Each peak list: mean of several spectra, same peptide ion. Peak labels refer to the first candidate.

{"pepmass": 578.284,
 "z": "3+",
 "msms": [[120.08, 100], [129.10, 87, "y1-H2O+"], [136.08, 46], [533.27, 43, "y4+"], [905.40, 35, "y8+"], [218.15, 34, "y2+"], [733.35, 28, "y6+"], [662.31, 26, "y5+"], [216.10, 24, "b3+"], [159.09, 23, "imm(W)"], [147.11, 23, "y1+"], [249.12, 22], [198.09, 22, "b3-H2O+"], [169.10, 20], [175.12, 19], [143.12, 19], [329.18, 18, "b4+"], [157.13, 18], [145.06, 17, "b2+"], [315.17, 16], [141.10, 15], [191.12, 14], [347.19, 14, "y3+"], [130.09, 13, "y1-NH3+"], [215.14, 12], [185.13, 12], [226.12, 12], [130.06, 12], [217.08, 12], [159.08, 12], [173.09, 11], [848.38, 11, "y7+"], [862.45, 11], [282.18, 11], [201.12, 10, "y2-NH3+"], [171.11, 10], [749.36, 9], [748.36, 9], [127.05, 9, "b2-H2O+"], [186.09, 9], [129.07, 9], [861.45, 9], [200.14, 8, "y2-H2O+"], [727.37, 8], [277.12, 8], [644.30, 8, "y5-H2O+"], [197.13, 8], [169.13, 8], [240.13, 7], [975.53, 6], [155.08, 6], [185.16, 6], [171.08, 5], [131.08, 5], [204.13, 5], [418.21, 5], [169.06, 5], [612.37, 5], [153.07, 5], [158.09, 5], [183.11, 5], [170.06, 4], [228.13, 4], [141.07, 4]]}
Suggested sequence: GSALK[Carboxymethyl]ALEGDAEWEAK, 99%
Calculated monoisotopic mass: 1731.8315 Da
Explained intensity: 45%
Cleavages seen: 11 of 15
Order not shown by the fragments: G1-S2, K5-E8

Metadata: Source species: Escherichia coli. Precursors were fragmented using HCD.